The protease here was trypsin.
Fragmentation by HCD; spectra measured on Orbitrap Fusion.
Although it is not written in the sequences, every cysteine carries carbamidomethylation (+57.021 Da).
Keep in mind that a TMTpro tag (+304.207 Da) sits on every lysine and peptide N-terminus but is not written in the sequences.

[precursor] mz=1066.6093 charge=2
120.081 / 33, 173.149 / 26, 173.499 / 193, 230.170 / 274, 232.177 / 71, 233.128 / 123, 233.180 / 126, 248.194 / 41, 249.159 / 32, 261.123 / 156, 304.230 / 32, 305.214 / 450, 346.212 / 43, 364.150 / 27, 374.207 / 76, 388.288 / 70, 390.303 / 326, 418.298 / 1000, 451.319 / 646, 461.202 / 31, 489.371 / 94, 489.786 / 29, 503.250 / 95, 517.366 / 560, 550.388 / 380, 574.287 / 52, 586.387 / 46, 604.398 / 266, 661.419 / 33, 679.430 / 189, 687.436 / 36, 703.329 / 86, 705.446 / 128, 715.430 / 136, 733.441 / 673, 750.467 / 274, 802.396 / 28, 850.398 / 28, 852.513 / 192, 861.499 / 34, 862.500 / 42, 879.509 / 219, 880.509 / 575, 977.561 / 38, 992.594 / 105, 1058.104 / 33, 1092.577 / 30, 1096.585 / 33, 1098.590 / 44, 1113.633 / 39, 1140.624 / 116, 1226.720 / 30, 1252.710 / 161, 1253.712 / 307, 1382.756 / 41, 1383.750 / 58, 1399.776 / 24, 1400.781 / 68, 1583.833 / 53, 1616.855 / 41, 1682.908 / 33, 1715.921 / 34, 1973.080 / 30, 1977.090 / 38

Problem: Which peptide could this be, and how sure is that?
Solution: LVSEFPYIEAEVK [99%]

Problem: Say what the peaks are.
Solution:
- 451.319: y1+
- 550.388: y2+
- 679.430: y3+
- 750.467: y4+
- 879.509: y5+
- 992.594: y6+
- 1252.710: y8+
- 1399.776: y9+
- 418.298: b1+
- 517.366: b2+
- 604.398: b3+
- 733.441: b4+
- 880.509: b5+
- 977.561: b6+
- 1140.624: b7+
- 1253.712: b8+
- 1382.756: b9+
- 661.419: y3-H2O+
- 861.499: y5-H2O+
- 586.387: b3-H2O+
- 715.430: b4-H2O+
- 862.500: b5-H2O+
- 390.303: a1+
- 489.371: a2+
- 705.446: a4+
- 852.513: a5+
- 1058.104: prec-NH3++
- 233.128: internal-PY-CO
- 261.123: internal-PY
- 364.150: internal-SEF
- 374.207: internal-PYI
- 461.202: internal-SEFP
- 503.250: internal-PYIE
- 574.287: internal-PYIEA
- 703.329: internal-PYIEAE
- 120.081: F immonium
- 305.214: whole tag
- 1383.750: b9+ M+1

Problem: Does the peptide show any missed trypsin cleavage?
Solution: Zero.

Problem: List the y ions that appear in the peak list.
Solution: y1, y2, y3, y4, y5, y6, y8 and y9.

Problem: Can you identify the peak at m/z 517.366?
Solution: The signal at m/z 517.366 corresponds to b2+, namely the first 2 residues (LV), charge 1+.